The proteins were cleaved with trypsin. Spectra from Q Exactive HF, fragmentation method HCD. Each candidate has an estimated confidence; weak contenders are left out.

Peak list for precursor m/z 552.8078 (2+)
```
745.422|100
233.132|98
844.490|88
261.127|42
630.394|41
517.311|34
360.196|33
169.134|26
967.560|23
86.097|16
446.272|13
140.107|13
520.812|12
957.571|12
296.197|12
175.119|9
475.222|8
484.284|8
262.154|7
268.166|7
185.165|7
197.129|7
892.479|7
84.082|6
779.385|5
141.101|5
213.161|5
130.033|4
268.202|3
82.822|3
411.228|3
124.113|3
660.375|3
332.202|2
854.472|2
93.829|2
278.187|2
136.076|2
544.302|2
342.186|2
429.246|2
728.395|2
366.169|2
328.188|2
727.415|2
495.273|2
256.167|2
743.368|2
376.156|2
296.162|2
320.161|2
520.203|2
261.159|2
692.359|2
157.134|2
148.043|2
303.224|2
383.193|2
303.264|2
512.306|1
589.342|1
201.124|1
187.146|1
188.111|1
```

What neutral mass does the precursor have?
A neutral mass of 1103.601 Da follows from (m/z − 1.00728) × 2.

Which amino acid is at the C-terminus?
Arginine, written R.

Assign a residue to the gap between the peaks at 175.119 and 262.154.
Spacing 87.035 -> serine (S), residue mass 87.032.

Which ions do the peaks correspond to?
86.097,Imm-L/I
175.119,y1
185.165,internal LV-CO
197.129,b2-CH4SO
213.161,internal LV
233.132,a2
256.167,internal AK(+56.03)
261.127,b2
262.154,y2
296.197,b3-CH4SO
328.188,internal LVD
332.202,a3
342.186,b3-H2O
360.196,b3
411.228,b4-CH4SO
429.246,y3-NH3
446.272,y3
475.222,b4
517.311,y4
520.812,precursor-CH4SO^2
630.394,y5
727.415,y6-H2O
728.395,y6-NH3
745.422,y6
844.490,y7
957.571,y8

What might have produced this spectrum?
M(+15.99)LVDLAK(+56.03)SR - 90%

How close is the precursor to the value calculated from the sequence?
Calculated m/z: 552.8077; error: +0.2 ppm.

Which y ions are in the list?
y1, y2, y3, y4, y5, y6, y7 and y8.

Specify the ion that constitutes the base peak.
The ion y6 gives the peak at m/z 745.422; it corresponds to the last 6 residues (DLAKSR), charge 1+.

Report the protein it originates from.
Glucose-6-phosphate isomerase (GPI, P06744), residues 67 to 75.